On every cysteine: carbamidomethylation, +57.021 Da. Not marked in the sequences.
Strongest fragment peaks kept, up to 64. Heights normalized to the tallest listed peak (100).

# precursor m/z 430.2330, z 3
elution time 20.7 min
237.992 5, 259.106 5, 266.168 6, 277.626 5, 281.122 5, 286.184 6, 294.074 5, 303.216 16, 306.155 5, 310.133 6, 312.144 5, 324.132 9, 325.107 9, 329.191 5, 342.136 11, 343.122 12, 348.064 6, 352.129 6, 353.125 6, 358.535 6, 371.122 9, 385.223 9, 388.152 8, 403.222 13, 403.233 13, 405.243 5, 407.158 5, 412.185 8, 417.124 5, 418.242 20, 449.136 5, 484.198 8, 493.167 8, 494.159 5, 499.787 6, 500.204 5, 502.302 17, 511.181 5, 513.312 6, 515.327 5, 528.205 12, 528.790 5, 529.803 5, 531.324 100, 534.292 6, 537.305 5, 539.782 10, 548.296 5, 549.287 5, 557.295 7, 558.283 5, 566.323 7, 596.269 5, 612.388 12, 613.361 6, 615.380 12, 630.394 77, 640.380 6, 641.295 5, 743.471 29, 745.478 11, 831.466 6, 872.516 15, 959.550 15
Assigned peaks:
259.106: internal GNS
266.168: y4++
286.184: y2-NH3
303.216: y2
358.535: y9+++
418.242: y3
513.312: y4-H2O
528.205: b6-H2O
528.790: y9-NH3++
531.324: y4
537.305: y9++
557.295: y10-NH3++
612.388: y5-H2O
613.361: y5-NH3
630.394: y5
641.295: b7-H2O
743.471: y6
872.516: y7
959.550: y8
Peptide call: GTGNSEIVLDRK, probability 99%
Modified residues: none | Molecular formula: C53H93N17O20 | Theoretical neutral mass: 1287.6783 Da | Explained intensity: 52% | Backbone bonds with an ion: 8 of 11 | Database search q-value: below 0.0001 | Precursor neutral mass: 1287.677 Da | Order taken from the database: G1-G3, R11-K12

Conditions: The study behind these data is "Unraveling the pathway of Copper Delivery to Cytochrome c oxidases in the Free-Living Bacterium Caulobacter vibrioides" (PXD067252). Sample: Caulobacter vibrioides NA1000. The sample: strain: NA1000; material: whole cells. Cleaved with trypsin. The mass spectrometer used for acquisition was timsTOF Pro.